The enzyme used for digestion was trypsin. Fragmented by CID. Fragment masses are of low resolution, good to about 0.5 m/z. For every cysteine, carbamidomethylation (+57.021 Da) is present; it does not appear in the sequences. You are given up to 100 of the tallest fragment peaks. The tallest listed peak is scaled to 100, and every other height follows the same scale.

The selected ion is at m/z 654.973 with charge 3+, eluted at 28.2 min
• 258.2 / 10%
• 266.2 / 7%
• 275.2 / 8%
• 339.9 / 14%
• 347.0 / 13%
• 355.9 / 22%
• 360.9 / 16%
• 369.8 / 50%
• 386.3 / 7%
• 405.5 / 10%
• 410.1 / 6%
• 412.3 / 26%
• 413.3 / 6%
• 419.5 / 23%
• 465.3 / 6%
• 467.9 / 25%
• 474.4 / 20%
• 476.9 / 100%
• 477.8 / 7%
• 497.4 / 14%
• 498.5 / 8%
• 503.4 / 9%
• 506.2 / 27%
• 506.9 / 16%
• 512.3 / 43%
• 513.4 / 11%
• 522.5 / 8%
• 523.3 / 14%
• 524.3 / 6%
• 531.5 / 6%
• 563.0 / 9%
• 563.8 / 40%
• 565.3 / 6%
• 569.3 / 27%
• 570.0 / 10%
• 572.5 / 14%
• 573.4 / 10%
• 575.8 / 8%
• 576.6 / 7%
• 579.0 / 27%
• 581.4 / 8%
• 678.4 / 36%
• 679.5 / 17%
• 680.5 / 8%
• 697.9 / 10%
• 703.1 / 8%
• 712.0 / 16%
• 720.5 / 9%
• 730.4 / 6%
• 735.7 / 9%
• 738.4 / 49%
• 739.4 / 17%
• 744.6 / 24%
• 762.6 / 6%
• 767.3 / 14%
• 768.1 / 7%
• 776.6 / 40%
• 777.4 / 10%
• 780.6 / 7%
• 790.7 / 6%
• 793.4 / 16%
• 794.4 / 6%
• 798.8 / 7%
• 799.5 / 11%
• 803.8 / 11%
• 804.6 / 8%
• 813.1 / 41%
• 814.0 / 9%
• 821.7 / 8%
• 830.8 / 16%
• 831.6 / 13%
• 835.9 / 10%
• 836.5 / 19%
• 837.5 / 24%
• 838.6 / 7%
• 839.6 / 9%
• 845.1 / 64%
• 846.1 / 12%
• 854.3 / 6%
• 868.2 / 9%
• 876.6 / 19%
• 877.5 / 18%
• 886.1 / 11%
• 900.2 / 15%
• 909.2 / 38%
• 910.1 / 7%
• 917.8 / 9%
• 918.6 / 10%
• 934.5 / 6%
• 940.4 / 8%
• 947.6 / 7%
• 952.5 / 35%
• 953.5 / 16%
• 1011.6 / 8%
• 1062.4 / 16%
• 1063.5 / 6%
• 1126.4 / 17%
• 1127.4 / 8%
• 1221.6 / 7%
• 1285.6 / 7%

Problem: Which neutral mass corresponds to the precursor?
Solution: Mass (neutral) 1961.897 Da, computed as (m/z − 1.00728) × 3.

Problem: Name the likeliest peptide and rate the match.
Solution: ERLTTHVDAM(+15.99)DHEHQK
Match probability: 99%
Competing matches: none in contention

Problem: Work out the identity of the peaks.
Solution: 258.2 is a2, 275.2 is y2, 339.9 is y5++, 369.8 is b6++, 412.3 is y3, 413.3 is y3 M+1, 419.5 is b7++, 467.9 is b8-H2O++, 476.9 is b8++, 503.4 is b9-H2O++, 506.2 is y8++, 512.3 is b9++, 523.3 is y4-H2O, 563.8 is y9++, 678.4 is y5, 679.5 is y5 M+1, 712.0 is b12++, 738.4 is b6, 739.4 is b6 M+1, 776.6 is b13++, 793.4 is y6, 794.4 is y6 M+1, 835.9 is b14-H2O++, 837.5 is b7, 838.6 is b7 M+1, 839.6 is y14++, 845.1 is b14++, 909.2 is b15++, 934.5 is b8-H2O, 940.4 is y7, 952.5 is b8, 953.5 is b8 M+1, 1011.6 is y8, 1126.4 is y9, 1127.4 is y9 M+1, 1285.6 is b11

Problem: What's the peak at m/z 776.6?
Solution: The peak at m/z 776.6 is the ion b13++, which here means the first 13 residues (ERLTTHVDAMDHE), charge 2+.